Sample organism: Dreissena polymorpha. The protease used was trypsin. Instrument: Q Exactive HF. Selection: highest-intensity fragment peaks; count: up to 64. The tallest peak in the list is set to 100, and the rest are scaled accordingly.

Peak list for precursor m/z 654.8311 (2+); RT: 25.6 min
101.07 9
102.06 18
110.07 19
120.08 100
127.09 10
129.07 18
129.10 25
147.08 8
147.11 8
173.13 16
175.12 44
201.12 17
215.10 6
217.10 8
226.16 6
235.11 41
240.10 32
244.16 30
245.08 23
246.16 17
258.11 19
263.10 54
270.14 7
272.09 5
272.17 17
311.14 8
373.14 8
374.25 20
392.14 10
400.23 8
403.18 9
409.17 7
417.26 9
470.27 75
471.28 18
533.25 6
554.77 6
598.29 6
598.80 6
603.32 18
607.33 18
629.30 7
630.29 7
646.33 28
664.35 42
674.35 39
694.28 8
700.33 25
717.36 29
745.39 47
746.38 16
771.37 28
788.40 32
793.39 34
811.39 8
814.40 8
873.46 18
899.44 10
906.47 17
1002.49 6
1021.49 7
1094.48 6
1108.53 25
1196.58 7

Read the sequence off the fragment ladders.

Since the precursor at m/z 654.8311 has charge 2+, its neutral mass is 1307.648 Da.

The y series goes from the C-terminus, and its starting value is water plus a proton (19.018):
y1 175.12: +156.10 = R
y2 272.17: +97.05 = P
y4 470.27: +198.10 = a gap consistent with P + T
y5 607.33: +137.06 = H
y6 664.35: +57.02 = G
y7 793.39: +129.04 = E
y8 906.47: +113.08 = L/I
y9 1021.49: +115.02 = D
y10 1108.53: +87.04 = S
Whole peptide (MH+) minus the last y ion: 200.12 = a gap consistent with L/I + S, or T + V

b series | from N-terminus | start H+ (1.007):
b2 201.12: +200.11 = a gap consistent with L/I + S, or T + V
b4 403.18: +202.06 = a gap consistent with A + M, or D + S

These steps get as far as [200.11]SDLEGH[198.10]PR, leaving the gaps open. Mass does not tell L from I, so L stands for either.

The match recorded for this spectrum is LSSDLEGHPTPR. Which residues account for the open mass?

LS weighs 200.116, for the gap of 200.11.
PT weighs 198.100, for the gap of 198.10.
Total: 1307.647 Da calculated, 1307.648 Da from the precursor.

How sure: 99%
Peak annotations: y4 (470.27) | y1 (175.12) | y6 (664.35) | y7 (793.39) | y10 (1108.53) | imm. H (110.07) | y5 (607.33) | imm. E (102.06) | b2 (201.12) | y8 (906.47) | y2 (272.17) | a2 (173.13) | b4 (403.18) | b3-H2O (270.14) | y9 (1021.49) | y10++ (554.77) | y11++ (598.29)